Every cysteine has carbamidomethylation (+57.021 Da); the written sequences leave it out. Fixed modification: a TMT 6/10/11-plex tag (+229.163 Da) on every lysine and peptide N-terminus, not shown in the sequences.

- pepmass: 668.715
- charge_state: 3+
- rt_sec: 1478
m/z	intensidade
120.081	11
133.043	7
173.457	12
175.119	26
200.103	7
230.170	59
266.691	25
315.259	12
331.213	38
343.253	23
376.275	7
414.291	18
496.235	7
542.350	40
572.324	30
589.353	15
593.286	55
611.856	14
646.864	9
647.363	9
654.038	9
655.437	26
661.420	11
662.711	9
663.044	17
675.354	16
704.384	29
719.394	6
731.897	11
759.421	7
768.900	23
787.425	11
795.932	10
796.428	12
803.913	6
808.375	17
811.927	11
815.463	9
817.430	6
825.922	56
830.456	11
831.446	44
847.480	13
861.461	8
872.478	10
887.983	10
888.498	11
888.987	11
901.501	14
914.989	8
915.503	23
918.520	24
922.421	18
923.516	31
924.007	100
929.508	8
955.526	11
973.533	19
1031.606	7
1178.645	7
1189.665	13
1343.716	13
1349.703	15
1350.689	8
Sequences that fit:
* LAQICGTIAADEKR 0.99
Formula: C80[13C]8H152N22[15N]2O26S | Cleavages seen: 12 of 13 | Order taken from the database: A10-D11
Fragment assignments:
133.043  immonium C(cam)
175.119  y1+
200.103  int(AQ)
230.170  cleaved tag
266.691  y2++
315.259  a1+
331.213  y3++
343.253  b1+
414.291  b2+
542.350  b3+
655.437  b4+
661.420  y3+
662.711  precursor-H2O+++
663.044  precursor-NH3+++
675.354  y10++
731.897  y11++
759.421  y4-NH3+
795.932  y12++
796.428  y12++ isotope
815.463  b5+
830.456  y5-NH3+
831.446  y13++
847.480  y5+
872.478  b6+
901.501  y6-NH3+
918.520  y6+
955.526  b7-H2O+
973.533  b7+
1031.606  y7+
1189.665  y9+
1343.716  b11+
1349.703  y10+

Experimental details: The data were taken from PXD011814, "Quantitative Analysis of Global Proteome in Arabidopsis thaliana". Species sampled: Arabidopsis thaliana. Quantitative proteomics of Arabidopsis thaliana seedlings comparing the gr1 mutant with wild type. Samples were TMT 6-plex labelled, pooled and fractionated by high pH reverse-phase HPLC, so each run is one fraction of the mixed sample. The sample: material: seedling. Digestion was done with trypsin. Instrument: Q Exactive, HCD.